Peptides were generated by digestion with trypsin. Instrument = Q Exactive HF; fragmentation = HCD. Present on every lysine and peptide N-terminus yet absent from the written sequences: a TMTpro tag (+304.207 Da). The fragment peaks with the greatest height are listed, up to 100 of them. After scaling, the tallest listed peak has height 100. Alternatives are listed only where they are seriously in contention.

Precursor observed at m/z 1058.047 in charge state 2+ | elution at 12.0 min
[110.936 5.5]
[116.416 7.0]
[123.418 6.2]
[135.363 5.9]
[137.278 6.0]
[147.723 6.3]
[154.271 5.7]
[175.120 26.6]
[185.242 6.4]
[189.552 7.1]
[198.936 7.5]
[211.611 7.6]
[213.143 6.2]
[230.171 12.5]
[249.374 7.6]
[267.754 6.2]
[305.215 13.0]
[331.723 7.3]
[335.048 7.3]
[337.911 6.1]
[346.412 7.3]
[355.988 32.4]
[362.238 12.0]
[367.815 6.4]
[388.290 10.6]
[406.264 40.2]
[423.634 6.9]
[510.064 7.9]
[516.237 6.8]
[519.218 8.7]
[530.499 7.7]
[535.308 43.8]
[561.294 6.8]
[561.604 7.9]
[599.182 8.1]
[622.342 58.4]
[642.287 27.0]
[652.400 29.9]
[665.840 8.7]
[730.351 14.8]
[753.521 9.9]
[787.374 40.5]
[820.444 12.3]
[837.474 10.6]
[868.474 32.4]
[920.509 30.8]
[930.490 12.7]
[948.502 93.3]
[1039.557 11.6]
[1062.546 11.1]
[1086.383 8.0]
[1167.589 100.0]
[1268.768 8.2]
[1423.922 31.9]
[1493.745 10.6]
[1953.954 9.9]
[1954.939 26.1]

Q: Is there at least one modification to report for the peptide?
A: No reportable modification.

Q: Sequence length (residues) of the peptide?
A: The peptide is 14 residues long.

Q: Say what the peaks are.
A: 652.400 = y3 | 868.474 = y5 | 1167.589 = y8 | 1493.745 = y11 | 406.264 = b1 | 535.308 = b2 | 622.342 = b3 | 820.444 = b5 | 948.502 = b6 | 930.490 = b6-H2O | 920.509 = a6 | 305.215 = whole tag

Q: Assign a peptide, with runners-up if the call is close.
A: TESPTQPSDTDKNS
Chance of being right: 0.99

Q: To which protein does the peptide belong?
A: U3 small nucleolar RNA-associated protein 15 homolog (Utp15, Q8C7V3), residues 515 to 528.

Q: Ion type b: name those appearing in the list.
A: b1, b2, b3, b5 and b6.